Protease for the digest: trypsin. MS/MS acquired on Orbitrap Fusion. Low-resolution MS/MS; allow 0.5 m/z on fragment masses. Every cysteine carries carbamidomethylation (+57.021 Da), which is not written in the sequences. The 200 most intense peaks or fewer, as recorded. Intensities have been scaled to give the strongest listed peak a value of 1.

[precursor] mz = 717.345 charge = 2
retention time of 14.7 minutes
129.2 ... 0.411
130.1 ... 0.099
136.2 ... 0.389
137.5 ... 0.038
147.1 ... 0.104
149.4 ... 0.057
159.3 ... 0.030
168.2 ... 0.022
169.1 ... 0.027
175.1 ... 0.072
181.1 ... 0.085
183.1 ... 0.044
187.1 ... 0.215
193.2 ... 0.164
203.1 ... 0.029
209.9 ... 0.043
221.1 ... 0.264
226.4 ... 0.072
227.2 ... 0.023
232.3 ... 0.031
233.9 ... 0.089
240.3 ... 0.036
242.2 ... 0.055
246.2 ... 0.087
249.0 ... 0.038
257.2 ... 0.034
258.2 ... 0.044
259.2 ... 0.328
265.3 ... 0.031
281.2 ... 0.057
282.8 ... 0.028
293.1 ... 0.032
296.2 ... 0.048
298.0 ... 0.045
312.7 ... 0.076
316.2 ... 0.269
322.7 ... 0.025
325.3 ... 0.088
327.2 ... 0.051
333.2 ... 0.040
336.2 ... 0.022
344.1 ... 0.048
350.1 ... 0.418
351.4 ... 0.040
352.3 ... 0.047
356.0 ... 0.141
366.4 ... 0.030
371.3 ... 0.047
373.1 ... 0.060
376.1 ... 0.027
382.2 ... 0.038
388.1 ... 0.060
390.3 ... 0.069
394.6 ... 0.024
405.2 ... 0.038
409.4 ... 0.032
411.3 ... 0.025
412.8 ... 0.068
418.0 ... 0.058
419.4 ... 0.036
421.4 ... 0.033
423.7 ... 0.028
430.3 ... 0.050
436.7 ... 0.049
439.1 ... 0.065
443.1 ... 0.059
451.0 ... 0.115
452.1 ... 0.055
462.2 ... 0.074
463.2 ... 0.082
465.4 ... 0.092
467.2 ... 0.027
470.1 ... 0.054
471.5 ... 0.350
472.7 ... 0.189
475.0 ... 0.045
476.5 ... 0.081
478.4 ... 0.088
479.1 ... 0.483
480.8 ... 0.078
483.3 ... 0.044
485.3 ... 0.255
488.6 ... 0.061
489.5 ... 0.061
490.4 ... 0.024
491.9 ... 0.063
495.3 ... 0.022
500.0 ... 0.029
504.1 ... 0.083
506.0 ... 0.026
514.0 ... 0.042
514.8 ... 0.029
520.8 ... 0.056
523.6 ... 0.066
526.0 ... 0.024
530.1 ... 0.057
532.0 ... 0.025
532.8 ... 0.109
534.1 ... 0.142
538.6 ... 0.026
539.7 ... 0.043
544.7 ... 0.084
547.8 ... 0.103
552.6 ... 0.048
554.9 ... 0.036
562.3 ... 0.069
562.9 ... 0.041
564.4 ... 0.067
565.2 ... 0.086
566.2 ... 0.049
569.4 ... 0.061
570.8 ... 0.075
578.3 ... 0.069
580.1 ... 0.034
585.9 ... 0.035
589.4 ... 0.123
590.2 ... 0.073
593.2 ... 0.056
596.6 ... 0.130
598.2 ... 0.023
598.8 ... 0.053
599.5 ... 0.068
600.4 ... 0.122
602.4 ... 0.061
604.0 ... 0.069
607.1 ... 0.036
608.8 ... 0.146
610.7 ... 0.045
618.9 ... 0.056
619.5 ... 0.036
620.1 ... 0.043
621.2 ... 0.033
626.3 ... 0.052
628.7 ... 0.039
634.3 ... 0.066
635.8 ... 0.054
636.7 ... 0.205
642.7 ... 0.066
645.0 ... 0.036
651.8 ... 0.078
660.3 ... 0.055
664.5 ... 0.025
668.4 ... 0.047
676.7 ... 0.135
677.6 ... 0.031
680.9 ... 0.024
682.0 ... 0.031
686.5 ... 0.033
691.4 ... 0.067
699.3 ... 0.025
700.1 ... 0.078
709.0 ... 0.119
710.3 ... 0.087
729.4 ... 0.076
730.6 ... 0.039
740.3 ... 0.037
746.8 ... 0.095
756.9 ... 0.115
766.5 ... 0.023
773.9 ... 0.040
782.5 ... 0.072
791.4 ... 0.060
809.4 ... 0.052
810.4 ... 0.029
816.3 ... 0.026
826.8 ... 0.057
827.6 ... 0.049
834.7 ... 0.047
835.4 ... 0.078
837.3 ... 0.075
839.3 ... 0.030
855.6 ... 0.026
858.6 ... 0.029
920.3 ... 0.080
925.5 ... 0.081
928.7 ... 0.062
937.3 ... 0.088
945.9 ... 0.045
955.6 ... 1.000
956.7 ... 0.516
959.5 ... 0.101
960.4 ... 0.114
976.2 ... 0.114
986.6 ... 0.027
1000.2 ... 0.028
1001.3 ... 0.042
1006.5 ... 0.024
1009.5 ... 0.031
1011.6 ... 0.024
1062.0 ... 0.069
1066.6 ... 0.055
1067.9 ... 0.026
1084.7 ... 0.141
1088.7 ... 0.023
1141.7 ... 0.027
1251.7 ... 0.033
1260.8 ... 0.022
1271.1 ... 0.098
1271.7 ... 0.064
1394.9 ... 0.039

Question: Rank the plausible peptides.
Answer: YGEEPEEEPKVK
ID confidence: 99%
Could also be: none in contention

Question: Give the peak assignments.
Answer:
147.1  y1
246.2  y2
471.5  y4
600.4  y5
858.6  y7
955.6  y8
478.4  y8^2+
1084.7  y9
221.1  b2
350.1  b3
479.1  b4
129.2  y1-H2O
203.1  b2-H2O
193.2  a2
956.7  y8 isotope

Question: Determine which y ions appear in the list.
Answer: y1, y2, y4, y5, y7, y8 and y9.

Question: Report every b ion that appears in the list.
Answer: b2, b3 and b4.

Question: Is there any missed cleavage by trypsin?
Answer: The enzyme failed to cut after K10, giving a count of 1.

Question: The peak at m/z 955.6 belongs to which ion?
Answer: m/z 955.6: y8, the last 8 residues (PEEEPKVK), charge 1+.